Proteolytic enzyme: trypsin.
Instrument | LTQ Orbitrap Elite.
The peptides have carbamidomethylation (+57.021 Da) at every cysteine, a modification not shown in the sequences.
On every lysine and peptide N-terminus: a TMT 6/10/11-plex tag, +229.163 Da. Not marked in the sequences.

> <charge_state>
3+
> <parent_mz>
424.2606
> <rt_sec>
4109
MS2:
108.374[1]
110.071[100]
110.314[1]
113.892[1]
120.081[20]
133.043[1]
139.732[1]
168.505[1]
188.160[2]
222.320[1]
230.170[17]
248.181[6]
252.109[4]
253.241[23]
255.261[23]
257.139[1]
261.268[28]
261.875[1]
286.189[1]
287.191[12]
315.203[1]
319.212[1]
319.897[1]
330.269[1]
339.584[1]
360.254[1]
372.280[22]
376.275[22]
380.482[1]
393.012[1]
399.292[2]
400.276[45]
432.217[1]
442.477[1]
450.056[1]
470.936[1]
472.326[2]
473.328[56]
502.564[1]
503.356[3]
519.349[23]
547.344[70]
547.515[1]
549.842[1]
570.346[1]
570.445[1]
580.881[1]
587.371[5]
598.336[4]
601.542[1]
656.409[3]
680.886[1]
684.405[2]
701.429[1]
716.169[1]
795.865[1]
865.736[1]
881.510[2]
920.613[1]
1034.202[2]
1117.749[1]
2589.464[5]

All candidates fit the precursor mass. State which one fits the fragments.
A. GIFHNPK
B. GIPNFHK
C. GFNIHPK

A, that is, GIFHNPK. The matched b and y ions number 7 for A, 3 for B and 3 for C.

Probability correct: 0.99
Assigned peaks:
imm H: 110.07
b3: 547.34
y2: 473.33
b2: 400.28
a3: 519.35
y1: 376.28
a2: 372.28
imm F: 120.08
whole tag: 230.17
b1: 287.19
y3: 587.37
internal HN: 252.11
a4: 656.41
b4: 684.41
y3-17: 570.35